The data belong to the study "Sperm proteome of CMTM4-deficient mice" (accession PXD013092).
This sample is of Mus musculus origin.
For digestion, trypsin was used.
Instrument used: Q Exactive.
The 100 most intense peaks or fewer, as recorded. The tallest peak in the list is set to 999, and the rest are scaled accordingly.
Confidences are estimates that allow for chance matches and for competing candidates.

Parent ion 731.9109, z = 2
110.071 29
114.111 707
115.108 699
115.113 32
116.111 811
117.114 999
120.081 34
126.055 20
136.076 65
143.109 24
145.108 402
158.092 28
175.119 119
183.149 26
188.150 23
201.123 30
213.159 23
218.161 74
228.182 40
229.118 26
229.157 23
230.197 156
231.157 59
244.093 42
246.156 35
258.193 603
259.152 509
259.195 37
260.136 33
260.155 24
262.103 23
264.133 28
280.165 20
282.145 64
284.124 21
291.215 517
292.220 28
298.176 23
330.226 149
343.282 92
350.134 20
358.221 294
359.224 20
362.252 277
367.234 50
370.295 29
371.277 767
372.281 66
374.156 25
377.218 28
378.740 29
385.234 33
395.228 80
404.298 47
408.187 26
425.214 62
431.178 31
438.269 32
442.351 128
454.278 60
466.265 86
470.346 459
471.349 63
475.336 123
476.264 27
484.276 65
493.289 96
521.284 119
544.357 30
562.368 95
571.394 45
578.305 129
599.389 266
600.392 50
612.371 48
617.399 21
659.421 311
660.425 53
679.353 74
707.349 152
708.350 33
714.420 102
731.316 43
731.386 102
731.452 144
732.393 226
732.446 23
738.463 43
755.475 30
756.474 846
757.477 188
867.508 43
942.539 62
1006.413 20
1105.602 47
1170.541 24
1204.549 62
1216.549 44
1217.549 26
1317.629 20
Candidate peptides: {"(itraq4)-NVYGEPPSLAK(itraq4)": "99%"}
Elemental formula: C61[13C]6H107N15[15N]2O19
Precursor error: +0.1 ppm
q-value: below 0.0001
From protein: Sperm-associated microtubule inner protein 5 (Spmip5, Q9CQT6)
Residues: 214-224
Fragment annotation:
reporter	114.111
reporter	115.108
reporter	115.113
reporter	116.111
reporter	117.114
immonium Y	136.076
cleaved tag	145.108
int. SL	201.123
a(1)	231.157
b(1)	259.152
b(1) isotope	260.155
int. PPS-H2O	264.133
int. PSL-H2O	280.165
int. PPS	282.145
int. GEP	284.124
y(1)	291.215
y(1) isotope	292.220
int. PSL	298.176
a(2)	330.226
int. YGE	350.134
b(2)	358.221
b(2) isotope	359.224
y(2)	362.252
y(6) 2+	378.740
int. PPSL	395.228
int. PPSLA	466.265
y(3)	475.336
a(3)	493.289
b(3)	521.284
y(4)-H2O	544.357
y(4)	562.368
b(4)	578.305
y(5)	659.421
y(5) isotope	660.425
a(5)	679.353
b(5)	707.349
b(5) isotope	708.350
y(6)-H2O	738.463
y(6)	756.474
y(6) isotope	757.477
y(7)-H2O	867.508
y(8)	942.539
y(9)	1105.602